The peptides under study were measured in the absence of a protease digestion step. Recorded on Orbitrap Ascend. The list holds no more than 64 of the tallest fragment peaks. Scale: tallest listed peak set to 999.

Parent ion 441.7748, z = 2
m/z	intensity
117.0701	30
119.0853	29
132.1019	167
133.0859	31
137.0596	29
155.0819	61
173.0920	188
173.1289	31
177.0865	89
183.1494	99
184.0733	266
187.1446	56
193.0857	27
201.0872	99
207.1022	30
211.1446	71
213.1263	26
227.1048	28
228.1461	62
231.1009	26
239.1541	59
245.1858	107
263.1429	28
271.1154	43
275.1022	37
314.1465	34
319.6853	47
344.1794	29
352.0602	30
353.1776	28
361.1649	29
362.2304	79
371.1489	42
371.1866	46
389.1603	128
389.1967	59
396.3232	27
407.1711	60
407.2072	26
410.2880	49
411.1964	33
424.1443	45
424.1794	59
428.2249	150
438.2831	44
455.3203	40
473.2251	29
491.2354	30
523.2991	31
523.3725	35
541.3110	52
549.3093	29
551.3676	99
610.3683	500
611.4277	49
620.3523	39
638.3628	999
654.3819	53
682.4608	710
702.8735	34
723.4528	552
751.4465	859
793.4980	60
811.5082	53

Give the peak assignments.
132.1019 -> y1 | 173.0920 -> a2 | 183.1494 -> PL-CO internal | 201.0872 -> b2 | 211.1446 -> PL internal | 228.1461 -> AR internal | 245.1858 -> y2 | 263.1429 -> b5^2 | 319.6853 -> b6^2 | 411.1964 -> b4-NH3 | 428.2249 -> b4 | 438.2831 -> ARPL internal | 455.3203 -> y4 | 610.3683 -> a6 | 611.4277 -> y5 | 620.3523 -> b6-H2O | 638.3628 -> b6 | 682.4608 -> y6 | 723.4528 -> a7 | 751.4465 -> b7 | 793.4980 -> y7-H2O | 811.5082 -> y7

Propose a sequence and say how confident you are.
- AEARPLLI	0.99